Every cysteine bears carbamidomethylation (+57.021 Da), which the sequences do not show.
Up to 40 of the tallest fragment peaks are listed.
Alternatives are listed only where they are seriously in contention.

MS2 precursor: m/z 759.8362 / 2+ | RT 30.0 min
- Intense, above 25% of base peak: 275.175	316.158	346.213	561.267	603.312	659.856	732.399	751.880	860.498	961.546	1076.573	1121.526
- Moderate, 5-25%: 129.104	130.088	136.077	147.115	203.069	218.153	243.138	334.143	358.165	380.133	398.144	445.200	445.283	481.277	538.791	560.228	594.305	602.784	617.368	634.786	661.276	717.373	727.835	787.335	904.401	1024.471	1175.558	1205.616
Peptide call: YSM[+15.9949]PPDAQYDTSK (0.90)
Modifications: oxidation on M3 | Chemical formula: C65H95N15O25S | Explained intensity: 32% | Backbone bonds with an ion: 4 of 12 | Order taken from the database: Y1-S2, P5-S12
Identified fragments: y_1 at 147.115, y_9 at 1024.471, y_10 at 1121.526, y_10^2 at 561.267, y_11^2 at 634.786, b_3 at 398.144, y_1-18 at 129.104, y_1-17 at 130.088, y_11-64^2 at 602.784, b_3-64 at 334.143, b_3-18 at 380.133, parent-64^2 at 727.835, Y immonium at 136.077

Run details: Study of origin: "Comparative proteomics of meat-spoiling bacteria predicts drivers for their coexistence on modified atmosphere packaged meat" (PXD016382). The sample: material: bacterial cells; medium: meat simulation medium; time: exponential growth phase. Enzyme used for proteolysis: trypsin. The spectra come from Q Exactive HF-X, and fragmentation was by HCD.